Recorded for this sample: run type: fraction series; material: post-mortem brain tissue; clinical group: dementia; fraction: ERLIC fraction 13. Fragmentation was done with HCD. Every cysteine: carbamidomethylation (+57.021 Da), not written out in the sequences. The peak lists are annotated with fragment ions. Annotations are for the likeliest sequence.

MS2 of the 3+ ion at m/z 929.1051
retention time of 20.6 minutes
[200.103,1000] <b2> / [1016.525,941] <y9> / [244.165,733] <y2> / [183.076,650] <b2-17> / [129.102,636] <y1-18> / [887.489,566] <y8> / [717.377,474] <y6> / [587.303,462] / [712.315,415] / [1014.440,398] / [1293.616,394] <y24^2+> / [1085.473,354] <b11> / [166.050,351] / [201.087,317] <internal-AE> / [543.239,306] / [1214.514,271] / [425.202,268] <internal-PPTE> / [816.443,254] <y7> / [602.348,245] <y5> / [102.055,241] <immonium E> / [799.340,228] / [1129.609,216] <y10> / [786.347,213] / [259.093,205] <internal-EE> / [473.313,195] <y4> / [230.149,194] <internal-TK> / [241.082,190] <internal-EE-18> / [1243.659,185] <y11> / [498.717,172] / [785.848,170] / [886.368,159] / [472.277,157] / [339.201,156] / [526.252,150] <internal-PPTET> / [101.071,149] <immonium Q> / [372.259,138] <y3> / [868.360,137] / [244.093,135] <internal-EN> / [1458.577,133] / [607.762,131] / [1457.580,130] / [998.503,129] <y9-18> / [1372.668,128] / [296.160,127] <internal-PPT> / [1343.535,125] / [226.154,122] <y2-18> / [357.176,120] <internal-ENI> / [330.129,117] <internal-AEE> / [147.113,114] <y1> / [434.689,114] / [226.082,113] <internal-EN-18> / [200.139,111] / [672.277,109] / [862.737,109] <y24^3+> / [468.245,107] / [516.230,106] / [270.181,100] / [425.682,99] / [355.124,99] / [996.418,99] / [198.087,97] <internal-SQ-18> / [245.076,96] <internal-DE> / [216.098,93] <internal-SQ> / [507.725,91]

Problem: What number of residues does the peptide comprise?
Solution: It contains 26 residues.

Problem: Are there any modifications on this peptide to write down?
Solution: Modifications to report: none.

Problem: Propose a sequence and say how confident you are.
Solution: AQPPTETGESSQAEENIEAVDETKPK, high, 99%